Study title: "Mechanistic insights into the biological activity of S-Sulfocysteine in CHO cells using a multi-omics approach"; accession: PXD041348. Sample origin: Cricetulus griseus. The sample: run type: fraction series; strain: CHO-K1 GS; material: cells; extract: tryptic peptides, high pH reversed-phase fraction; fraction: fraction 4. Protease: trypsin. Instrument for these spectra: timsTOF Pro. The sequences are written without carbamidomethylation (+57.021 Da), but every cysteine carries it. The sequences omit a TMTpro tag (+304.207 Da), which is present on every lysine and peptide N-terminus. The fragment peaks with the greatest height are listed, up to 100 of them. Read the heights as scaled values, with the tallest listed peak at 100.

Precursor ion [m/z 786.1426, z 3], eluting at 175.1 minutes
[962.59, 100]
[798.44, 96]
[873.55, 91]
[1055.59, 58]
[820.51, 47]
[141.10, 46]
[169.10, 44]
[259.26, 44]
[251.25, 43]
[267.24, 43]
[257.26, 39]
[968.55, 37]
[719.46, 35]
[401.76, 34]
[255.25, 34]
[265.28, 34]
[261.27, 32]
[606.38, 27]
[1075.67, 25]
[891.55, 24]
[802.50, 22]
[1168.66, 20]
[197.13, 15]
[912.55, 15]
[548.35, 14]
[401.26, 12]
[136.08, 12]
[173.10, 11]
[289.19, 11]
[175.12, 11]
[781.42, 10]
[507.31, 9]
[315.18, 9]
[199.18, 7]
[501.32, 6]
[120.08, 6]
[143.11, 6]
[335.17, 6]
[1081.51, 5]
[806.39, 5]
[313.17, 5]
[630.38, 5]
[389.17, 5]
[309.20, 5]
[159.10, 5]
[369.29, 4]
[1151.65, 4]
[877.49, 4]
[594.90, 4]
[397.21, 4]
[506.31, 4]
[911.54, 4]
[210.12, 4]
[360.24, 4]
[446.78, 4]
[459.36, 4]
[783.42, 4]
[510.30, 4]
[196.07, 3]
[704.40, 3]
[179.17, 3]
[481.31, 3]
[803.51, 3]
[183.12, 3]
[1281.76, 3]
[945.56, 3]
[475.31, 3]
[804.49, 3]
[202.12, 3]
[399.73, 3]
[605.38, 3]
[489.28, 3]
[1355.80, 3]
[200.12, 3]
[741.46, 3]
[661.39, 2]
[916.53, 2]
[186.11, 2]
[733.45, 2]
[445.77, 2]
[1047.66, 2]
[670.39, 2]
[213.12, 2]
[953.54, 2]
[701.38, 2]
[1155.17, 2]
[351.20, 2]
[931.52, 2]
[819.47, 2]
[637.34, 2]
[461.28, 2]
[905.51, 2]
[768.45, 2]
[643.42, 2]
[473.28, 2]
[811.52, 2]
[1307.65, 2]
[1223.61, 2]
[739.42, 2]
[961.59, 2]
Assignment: TTVLTAALLLSGIPAEVINR
Certainty: 0.99
Alternative assignments: none in contention
PTMs: only the fixed ones; Monoisotopic mass: 2355.4062 Da; Matched intensity: 56%; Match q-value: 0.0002
Annotation: int PA-CO 141.10 | int PA 169.10 | y1+ 175.12 | y6++ 351.20 | int PAEV 397.21 | y7++ 399.73 | y4+ 501.32 | b2+ 507.31 | b3+ 606.38 | y6+ 701.38 | b4+ 719.46 | y14++ 733.45 | y7-NH3+ 781.42 | y7+ 798.44 | b5-H2O+ 802.50 | y16++ 819.47 | b5+ 820.51 | b6-H2O+ 873.55 | b6+ 891.55 | y8+ 911.54 | b7+ 962.59 | y9+ 968.55 | y10+ 1055.59 | b8+ 1075.67 | y11-NH3+ 1151.65 | y11+ 1168.66 | y12+ 1281.76